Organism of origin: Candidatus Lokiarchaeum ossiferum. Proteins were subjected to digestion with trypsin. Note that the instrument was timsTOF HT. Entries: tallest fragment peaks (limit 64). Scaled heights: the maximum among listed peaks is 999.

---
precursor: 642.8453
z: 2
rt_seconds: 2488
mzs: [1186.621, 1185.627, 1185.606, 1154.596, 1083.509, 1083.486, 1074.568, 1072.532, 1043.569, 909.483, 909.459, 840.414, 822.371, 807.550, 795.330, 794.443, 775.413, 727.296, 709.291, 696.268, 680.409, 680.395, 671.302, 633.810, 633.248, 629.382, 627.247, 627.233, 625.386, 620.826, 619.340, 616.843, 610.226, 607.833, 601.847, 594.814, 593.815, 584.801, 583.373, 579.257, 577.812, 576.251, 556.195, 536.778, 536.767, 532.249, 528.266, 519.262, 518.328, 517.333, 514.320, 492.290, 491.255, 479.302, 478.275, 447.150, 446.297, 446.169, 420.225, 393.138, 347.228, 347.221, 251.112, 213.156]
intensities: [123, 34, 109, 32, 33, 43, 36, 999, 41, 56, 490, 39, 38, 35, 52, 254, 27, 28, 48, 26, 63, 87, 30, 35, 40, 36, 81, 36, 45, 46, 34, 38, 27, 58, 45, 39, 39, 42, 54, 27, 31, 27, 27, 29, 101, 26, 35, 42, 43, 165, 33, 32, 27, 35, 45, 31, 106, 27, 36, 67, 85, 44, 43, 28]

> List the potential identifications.
- VLYDNYAVSLK [99%]

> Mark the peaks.
213.156 is b2 | 347.228 is y3 | 393.138 is internal YDN | 446.297 is y4 | 491.255 is b4 | 517.333 is y5 | 528.266 is y9-NH3^2+ | 536.767 is y9^2+ | 584.801 is y10-NH3^2+ | 680.395 is y6 | 794.443 is y7 | 822.371 is b7-NH3 | 909.459 is y8 | 1072.532 is y9 | 1185.606 is y10

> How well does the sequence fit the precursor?
By calculation the m/z is 642.8454, which means an error of -0.1 ppm.